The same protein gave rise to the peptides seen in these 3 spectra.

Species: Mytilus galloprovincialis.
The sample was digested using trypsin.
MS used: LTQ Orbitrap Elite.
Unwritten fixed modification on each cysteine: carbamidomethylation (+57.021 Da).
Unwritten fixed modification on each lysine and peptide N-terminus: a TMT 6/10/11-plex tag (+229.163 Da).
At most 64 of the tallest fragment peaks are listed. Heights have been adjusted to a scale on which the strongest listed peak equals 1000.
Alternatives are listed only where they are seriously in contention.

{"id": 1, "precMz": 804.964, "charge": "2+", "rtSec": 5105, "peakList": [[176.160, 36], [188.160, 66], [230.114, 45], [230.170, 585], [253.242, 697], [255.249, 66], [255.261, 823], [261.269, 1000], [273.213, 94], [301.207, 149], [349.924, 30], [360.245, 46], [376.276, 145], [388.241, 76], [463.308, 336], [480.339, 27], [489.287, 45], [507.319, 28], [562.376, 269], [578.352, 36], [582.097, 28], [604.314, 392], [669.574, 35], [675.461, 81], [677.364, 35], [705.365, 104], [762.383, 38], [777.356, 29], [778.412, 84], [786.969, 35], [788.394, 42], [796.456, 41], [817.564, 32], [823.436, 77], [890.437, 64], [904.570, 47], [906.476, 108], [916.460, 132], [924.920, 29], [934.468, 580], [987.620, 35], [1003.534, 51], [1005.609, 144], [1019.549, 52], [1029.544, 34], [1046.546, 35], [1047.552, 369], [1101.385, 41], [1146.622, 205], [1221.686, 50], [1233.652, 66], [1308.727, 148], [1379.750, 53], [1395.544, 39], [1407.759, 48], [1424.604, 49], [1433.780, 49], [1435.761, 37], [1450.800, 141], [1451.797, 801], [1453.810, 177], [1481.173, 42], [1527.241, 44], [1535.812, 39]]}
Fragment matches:
376.276 → y1
463.308 → y2
562.376 → y3
675.461 → y4
904.570 → y6
1005.609 → y7
1221.686 → y9
1308.727 → y10
301.207 → b1
388.241 → b2
489.287 → b3
604.314 → b4
705.365 → b5
934.468 → b7
1047.552 → b8
1146.622 → b9
1233.652 → b10
788.394 → b6-H2O
916.460 → b7-H2O
1029.544 → b8-H2O
273.213 → a1
360.245 → a2
677.364 → a5
906.476 → a7
796.456 → prec-NH3(2+)
230.170 → intact tag
Sequence: ASTDTTQIVSK
Confidence: confident, 99%

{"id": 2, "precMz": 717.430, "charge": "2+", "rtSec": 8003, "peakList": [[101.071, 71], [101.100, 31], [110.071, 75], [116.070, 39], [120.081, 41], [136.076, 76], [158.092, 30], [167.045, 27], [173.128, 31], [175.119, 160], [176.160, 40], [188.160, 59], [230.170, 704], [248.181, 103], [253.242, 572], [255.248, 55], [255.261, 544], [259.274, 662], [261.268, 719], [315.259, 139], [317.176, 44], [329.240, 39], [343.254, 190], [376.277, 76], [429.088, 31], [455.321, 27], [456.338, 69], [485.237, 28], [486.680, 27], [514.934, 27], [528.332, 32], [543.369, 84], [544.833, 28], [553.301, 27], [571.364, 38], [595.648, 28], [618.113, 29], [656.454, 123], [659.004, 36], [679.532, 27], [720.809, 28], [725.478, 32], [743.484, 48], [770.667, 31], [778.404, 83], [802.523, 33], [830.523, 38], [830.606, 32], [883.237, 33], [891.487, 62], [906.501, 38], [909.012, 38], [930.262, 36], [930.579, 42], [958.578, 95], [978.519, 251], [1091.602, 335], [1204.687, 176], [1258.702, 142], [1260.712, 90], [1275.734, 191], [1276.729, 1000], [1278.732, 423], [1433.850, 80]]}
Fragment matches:
175.119 → y1
778.404 → y7
891.487 → y8
978.519 → y9
1091.602 → y10
343.254 → b1
456.338 → b2
543.369 → b3
656.454 → b4
743.484 → b5
830.523 → b6
958.578 → b7
158.092 → y1-NH3
725.478 → b5-H2O
315.259 → a1
802.523 → a6
930.579 → a7
1433.850 → prec
101.071 → imm(Q)
230.170 → intact tag
Sequence: LISLSSQLSTR
Confidence: confident, 99%

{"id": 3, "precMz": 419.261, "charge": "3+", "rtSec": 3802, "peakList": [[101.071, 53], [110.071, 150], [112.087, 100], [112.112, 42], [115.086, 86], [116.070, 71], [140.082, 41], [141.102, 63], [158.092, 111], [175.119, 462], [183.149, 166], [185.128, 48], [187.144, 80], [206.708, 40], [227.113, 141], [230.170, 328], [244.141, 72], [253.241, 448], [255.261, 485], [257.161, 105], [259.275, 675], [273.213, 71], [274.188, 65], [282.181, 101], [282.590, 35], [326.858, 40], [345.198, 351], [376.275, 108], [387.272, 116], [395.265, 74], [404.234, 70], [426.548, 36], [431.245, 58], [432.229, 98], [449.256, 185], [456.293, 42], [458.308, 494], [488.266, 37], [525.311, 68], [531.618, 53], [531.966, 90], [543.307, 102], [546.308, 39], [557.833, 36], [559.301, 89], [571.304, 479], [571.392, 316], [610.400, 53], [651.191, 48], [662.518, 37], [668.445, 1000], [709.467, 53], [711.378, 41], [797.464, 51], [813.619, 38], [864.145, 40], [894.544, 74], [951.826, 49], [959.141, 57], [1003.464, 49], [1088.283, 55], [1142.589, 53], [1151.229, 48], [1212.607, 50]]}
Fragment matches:
175.119 → y1
274.188 → y2
387.272 → y3
458.308 → y4
571.392 → y5
668.445 → y6
456.293 → y8(2+)
345.198 → b1
432.229 → b2
158.092 → y1-NH3
257.161 → y2-NH3
894.544 → y8-NH3
571.304 → b3-NH3
404.234 → a2
185.128 → internal-IA
244.141 → internal-SR
282.181 → internal-PIA
395.265 → internal-PIAL
112.087 → imm(R-NH3)
230.170 → intact tag
Sequence: DSRPIALVR
Confidence: confident, 99%

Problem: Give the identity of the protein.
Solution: Nesprin-1 (MGAL_10B088968, A0A8B6F2T3).